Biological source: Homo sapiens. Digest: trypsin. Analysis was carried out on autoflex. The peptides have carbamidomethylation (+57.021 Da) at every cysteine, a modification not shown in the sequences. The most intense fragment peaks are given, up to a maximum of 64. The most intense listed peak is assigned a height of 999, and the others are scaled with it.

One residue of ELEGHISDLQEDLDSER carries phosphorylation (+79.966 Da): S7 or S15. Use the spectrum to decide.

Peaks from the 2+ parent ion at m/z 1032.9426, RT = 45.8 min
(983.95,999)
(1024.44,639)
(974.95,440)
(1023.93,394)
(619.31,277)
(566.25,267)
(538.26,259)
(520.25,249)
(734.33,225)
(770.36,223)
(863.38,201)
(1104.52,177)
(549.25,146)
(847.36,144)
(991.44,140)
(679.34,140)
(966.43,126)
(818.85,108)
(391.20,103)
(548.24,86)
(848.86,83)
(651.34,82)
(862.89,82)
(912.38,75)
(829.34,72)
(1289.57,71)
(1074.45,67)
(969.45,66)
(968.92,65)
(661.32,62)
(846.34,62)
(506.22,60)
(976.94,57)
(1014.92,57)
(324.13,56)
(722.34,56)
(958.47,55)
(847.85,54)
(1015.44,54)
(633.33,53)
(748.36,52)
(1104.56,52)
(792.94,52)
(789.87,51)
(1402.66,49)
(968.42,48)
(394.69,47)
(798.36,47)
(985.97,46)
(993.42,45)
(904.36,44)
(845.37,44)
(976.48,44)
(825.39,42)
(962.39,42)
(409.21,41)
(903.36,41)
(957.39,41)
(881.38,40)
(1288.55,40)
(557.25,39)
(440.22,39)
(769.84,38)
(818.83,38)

The observation of y5 at 619.31, y6 at 734.33 and y8 at 991.44 is consistent with S7 and inconsistent with S15. It sits on S7: ELEGHIS[Phospho]DLQEDLDSER.

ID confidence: confident
Peak identities: 324.13: internal EGH; 391.20: y3; 506.22: y4; 538.26: a5; 548.24: b5-H2O; 566.25: b5; 619.31: y5; 661.32: b6-H2O; 679.34: b6; 734.33: y6; 748.36: b7-H3PO4; 798.36: y14-H3PO4^2+; 818.85: y13^2+; 829.34: b14-NH3^2+; 845.37: y7-H2O; 846.34: b7; 847.36: y14^2+; 862.89: y15-H3PO4^2+; 863.38: y7; 903.36: y15-NH3^2+; 968.42: y16^2+; 968.92: y16^2+ iso1; 976.48: b9-H3PO4; 983.95: prec-H3PO4^2+; 991.44: y8; 1023.93: prec-H2O^2+; 1024.44: prec-NH3^2+; 1074.45: b9; 1104.52: y9; 1288.55: y11-H3PO4